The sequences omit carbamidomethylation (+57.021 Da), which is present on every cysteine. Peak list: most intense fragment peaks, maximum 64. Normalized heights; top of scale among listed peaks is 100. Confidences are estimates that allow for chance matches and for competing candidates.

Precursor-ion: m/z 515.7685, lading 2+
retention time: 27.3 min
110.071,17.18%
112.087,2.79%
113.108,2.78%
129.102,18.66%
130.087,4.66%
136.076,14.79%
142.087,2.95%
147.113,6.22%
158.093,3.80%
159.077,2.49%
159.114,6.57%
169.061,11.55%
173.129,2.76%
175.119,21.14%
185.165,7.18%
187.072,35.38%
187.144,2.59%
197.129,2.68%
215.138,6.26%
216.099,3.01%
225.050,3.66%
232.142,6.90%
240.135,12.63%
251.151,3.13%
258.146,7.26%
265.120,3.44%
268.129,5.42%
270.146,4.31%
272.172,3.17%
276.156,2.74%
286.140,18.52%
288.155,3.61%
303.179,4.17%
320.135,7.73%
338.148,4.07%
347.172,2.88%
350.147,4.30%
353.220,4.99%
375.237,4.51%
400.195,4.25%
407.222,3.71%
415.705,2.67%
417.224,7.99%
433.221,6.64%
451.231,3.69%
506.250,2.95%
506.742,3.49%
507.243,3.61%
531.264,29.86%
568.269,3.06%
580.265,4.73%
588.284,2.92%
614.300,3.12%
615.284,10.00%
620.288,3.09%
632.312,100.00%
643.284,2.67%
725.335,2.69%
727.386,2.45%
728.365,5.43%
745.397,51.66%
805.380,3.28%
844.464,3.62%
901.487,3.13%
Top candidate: EGVITNNQR
Estimated probability: 99%
Mods: none
Elemental formula: C41H71N15O16
Calculated mass: 1029.5203 Da
Precursor error: +2.1 ppm
Cleavages seen: 8 of 8
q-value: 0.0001
Order not shown by the fragments: none
Peak assignments:
ion	m/z
y1 +R	175.119
y2 +Q	303.179
y3 +N	417.224
y4 +N	531.264
y5 +T	632.312
y6 +I	745.397
y7 +V	844.464
y8 +G	901.487
b2 +EG	187.072
b3 +V	286.140
b7	728.365
y1-NH3	158.093
y3-NH3	400.195
y5-H2O	614.300
y5-NH3	615.284
y6-H2O	727.386
b2-H2O	169.061
b3-H2O	268.129
a2	159.077
a3	258.146
int IT-CO	187.144
int IT-H2O	197.129
int IT	215.138
int TN	216.099
R-NH3 immonium	112.087

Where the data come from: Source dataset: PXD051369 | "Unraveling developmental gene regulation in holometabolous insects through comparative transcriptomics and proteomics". The specimen is from Bombyx mori. The protein sample was treated with trypsin for digestion. MS instrument: Orbitrap Exploris 480 | fragmentation: HCD.